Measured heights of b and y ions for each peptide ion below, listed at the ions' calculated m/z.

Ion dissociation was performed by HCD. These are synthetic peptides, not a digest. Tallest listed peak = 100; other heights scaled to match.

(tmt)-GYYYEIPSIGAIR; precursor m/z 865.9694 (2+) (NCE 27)
175.12 42 y1
287.19 19 b1
288.20 3 y2
416.26 7 y4
450.26 41 b2
529.35 5 y5
613.32 39 b3
616.38 3 y6
713.43 75 y7
776.38 23 b4
826.51 51 y8
905.42 82 b5
955.56 25 y9
1018.51 100 b6
1118.62 36 y10
1202.59 7 b8
1281.68 35 y11
1315.68 9 b9
1372.70 4 b10
1443.74 12 b11
1444.75 18 y12
1556.82 14 b12

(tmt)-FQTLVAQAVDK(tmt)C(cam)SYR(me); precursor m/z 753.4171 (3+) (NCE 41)
189.13 83 y1
352.20 8 y2
377.24 62 b1
439.23 12 y3
478.76 54 y5^2+
505.30 59 b2
599.26 14 y4
606.34 100 b3
621.33 8 y8^2+
719.43 92 b4
720.88 12 y10^2+
818.50 55 b5
826.95 5 y12^2+
889.53 27 b6
956.52 27 y5
1017.59 16 b7
1071.55 10 y6
1088.63 8 b8
1170.61 11 y7
1241.65 9 y8
1302.73 10 b10
1369.71 14 y9
1440.75 16 y10
1539.82 9 y11

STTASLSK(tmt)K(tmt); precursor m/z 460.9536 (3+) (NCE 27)
189.09 13 b2
361.17 3 b4
367.27 9 y2^2+
376.28 12 y1
410.79 46 y3^2+
467.33 29 y4^2+
510.84 100 y5^2+
546.36 65 y6^2+
596.89 75 y7^2+

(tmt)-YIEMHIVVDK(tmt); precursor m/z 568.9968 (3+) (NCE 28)
376.28 13 y1
452.23 100 b5^2+
470.29 4 y6^2+
491.30 21 y2
508.78 51 b6^2+
535.82 5 y7^2+
558.31 29 b7^2+
590.37 42 y3
607.84 8 b8^2+
635.36 12 b3
665.36 4 b9^2+
689.44 52 y4
766.40 26 b4
802.52 12 y5
903.46 8 b5

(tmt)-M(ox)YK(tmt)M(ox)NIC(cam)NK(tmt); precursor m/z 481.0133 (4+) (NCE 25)
245.66 1 y2^2+
325.68 10 y3^2+
376.28 21 y1
382.22 3 y4^2+
449.27 17 b3^2+
461.26 5 y7^3+
490.32 37 y2
522.78 10 b4^2+
540.27 3 b2
579.81 27 b5^2+
636.35 15 b6^2+
650.35 100 y3
763.43 6 y4
877.48 3 y5

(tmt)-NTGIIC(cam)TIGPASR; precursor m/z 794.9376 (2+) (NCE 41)
175.12 87 y1
262.15 11 y2
344.21 71 b1
430.24 33 y4
445.26 29 b2
487.26 48 y5
502.28 87 b3
600.35 21 y6
615.37 100 b4
701.39 15 y7
728.45 44 b5
861.42 22 y8
888.48 34 b6
974.51 17 y9
989.53 20 b7
1087.59 6 y10
1144.61 21 y11
1159.63 6 b9
1245.66 12 y12
1414.76 7 b12

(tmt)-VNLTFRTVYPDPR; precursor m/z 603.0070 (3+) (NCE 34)
175.12 9 y1
272.17 100 y2
329.24 2 b1
480.80 1 b6^2+
580.85 2 b8^2+
662.38 3 b9^2+
768.42 60 b11^2+